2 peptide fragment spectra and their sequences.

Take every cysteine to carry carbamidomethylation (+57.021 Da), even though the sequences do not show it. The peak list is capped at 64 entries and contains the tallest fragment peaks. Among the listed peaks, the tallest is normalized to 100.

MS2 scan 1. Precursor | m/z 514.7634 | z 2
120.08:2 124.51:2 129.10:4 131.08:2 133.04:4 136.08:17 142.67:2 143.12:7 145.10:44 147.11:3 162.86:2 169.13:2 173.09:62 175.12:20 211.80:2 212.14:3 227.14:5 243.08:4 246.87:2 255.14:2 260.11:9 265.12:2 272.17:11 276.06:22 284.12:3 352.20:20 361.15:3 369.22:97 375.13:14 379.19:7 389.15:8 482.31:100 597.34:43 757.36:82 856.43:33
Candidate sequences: {"TAVCDIPPR": "very high, 99%"}
Assigned peaks: y4 at 482.31, y3 at 369.22, b7 at 757.36, b2 at 173.09, a2 at 145.10, y5 at 597.34, y7 at 856.43, CD internal at 276.06, y3-NH3 at 352.20, y1 at 175.12, VCD internal at 375.13, y2 at 272.17, VC internal at 260.11, CDI internal at 389.15, y6^2+ at 379.19, Imm-C(cam) at 133.04, y2-NH3 at 255.14

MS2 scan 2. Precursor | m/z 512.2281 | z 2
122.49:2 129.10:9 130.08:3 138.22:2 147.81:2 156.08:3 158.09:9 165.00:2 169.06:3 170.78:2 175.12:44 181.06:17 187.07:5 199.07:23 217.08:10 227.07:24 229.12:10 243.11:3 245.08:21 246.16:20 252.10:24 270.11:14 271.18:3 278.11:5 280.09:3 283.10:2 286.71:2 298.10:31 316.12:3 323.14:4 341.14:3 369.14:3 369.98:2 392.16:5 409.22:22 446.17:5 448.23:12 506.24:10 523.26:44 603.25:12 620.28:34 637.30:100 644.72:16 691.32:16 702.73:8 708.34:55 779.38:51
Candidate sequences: {"EDAANNYAR": "very high, 99%"}
Assigned peaks: y5 at 637.30, y6 at 708.34, y7 at 779.38, y1 at 175.12, y4 at 523.26, y5-NH3 at 620.28, b3-H2O at 298.10, b2-H2O at 227.07, y3 at 409.22, b2 at 245.08, y2 at 246.16, y6-NH3 at 691.32, a2 at 217.08, y4-NH3 at 506.24, y1-NH3 at 158.09, NNY internal at 392.16, DA internal at 187.07, NY internal at 278.11, b4-H2O at 369.14, b3 at 316.12

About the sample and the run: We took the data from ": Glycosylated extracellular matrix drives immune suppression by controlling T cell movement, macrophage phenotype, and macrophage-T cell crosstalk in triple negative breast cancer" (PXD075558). Taxonomy: Homo sapiens. Decellularized tissue solubilised in 8 M urea, reduced and alkylated, PNGase F, LysC and trypsin digestion, C18 desalting, label-free Q Exactive Plus with Ultimate 3000 LC. Digestion enzyme: trypsin.